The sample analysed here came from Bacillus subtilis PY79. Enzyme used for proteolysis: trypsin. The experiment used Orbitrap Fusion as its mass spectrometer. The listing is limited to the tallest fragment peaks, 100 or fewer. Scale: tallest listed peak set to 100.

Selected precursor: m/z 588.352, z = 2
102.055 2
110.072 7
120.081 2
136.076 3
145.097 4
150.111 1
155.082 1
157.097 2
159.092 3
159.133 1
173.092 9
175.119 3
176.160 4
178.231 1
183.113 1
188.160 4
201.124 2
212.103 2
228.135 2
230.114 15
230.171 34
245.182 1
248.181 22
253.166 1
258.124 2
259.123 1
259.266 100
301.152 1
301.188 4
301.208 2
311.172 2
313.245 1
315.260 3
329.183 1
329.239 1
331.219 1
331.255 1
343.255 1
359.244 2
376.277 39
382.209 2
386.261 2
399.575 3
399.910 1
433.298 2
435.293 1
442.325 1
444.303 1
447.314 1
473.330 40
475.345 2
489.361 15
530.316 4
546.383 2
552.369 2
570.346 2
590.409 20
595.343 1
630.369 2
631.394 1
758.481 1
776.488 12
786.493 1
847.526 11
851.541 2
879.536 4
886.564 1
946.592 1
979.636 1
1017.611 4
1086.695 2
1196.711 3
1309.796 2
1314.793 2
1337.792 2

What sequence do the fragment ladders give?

The neutral mass is 1174.689 Da for the 2+ precursor at m/z 588.352.

We read the y series from the C-terminus, starting from water plus a proton (19.018):
y1 376.277: +357.259 = K(+229.16)
y2 489.361: +113.084 = L/I
y3 590.409: +101.048 = T
y4 776.488: +186.079 = W
y5 847.526: +71.038 = A
y6 946.592: +99.066 = V
Gap between the last y ion and the whole peptide (MH+): 229.10 = possibly Q + T (order not shown)

The b series is read from the N-terminus and starts from a proton (1.007):
b2 173.092: +172.085 = possibly A + T (order not shown)
b3 230.114: +57.022 = G
b4 329.183: +99.069 = V

So far the sequence reads [gap 172.085]GVAWTLK[TMT6plex], with masses in place of the unread parts. L is written for L/I.

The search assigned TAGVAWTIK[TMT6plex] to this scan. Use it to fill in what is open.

Gap 172.085 -> TA (172.085)
Peptide mass: 1174.691 Da (calculated).

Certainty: 0.99
Ion assignments: 376.277 is y1; 230.171 is tag ion; 590.409 is y3; 489.361 is y2; 230.114 is b3; 776.488 is y4; 847.526 is y5; 173.092 is b2; 301.188 is a4; 145.097 is a2; 159.092 is imm(W); 228.135 is internal-AGV; 212.103 is b3-H2O; 382.209 is b5-H2O; 311.172 is b4-H2O; 329.183 is b4; 946.592 is y6; 758.481 is y4-H2O; 155.082 is b2-H2O